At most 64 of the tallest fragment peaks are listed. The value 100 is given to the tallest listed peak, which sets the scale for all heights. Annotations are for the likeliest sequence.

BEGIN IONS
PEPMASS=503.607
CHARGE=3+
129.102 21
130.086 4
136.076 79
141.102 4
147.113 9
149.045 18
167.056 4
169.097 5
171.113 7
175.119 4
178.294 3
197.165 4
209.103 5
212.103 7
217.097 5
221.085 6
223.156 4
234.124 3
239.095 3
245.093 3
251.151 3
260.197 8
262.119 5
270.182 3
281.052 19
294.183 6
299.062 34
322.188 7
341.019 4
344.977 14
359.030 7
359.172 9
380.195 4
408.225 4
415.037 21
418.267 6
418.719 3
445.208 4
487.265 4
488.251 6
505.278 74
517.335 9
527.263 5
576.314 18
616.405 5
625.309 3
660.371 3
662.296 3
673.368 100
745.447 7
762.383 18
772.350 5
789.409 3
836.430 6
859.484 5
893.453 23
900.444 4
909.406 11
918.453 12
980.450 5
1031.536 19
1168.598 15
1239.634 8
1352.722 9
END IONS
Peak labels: 129.102 a2, 1031.536 y8, 1168.598 y9, 918.453 y7, 147.113 y1, 1352.722 y11, 1239.634 y10, 260.197 y2, 900.444 y7-H2O, 130.086 y1-NH3, 660.371 y5, 270.182 b3, 789.409 y6, 625.309 b11^2
Leading candidate: GVLAHLEEERDLK (0.99)
Modified residues: none
Molecular formula: C65H109N19O22
Calculated mass: 1507.7995 Da
Matched intensity: 16%
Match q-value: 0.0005
Neutral mass: 1507.799 Da
Cleavage: one end was not made by the enzyme

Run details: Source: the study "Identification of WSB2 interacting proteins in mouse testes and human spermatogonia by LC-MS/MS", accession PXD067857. Species listed for the study: Homo sapiens and Mus musculus. Anti-WSB2 or IgG immunoprecipitation with Protein A Dynabeads, SDS elution, SDS-PAGE, in-gel reduction, alkylation and trypsin digestion, C18 StageTip cleanup; Orbitrap Fusion Lumos HCD, label-free quantification. The sample: material: testis lysate; treatment: anti-WSB2 pull-down. Protease for the digest: trypsin. Instrument of acquisition: Orbitrap Fusion Lumos. Where isotope peaks gave a fragment's charge, it was converted to its singly charged m/z.